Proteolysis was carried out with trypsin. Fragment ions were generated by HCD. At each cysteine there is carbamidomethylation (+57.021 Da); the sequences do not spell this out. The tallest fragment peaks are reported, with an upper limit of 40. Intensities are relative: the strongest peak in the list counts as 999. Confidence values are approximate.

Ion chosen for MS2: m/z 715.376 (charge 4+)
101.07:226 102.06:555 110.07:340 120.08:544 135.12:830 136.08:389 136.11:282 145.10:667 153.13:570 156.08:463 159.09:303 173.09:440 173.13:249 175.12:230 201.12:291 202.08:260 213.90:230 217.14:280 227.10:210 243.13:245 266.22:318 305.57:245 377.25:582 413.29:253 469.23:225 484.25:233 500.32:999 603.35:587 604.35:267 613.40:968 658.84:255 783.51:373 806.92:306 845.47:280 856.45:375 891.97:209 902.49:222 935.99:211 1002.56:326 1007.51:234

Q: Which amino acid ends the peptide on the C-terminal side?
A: K (lysine).

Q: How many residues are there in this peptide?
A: Length: 27 residues.

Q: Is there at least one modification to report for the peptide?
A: Yes; a heavy SILAC label on K1 and a heavy SILAC label on K27.

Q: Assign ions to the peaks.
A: 102.06 imm. E, 110.07 imm. H, 120.08 imm. F, 135.12 y1-H2O, 136.11 y1-NH3, 153.13 y1, 173.13 internal VT-CO, 201.12 internal VT, 227.10 internal EP, 243.13 internal IE, 266.22 y2, 377.25 b3, 413.29 y3, 469.23 internal IEPE, 500.32 y4, 613.40 y5, 783.51 y7, 806.92 y15(2+), 845.47 b7, 856.45 y16(2+), 891.97 y17(2+), 902.49 b8, 1007.51 y20(2+)

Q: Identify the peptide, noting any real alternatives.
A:
1. K(+6)IEPELEGSSAVTSHDSSTNGLISFIK(+6) 0.99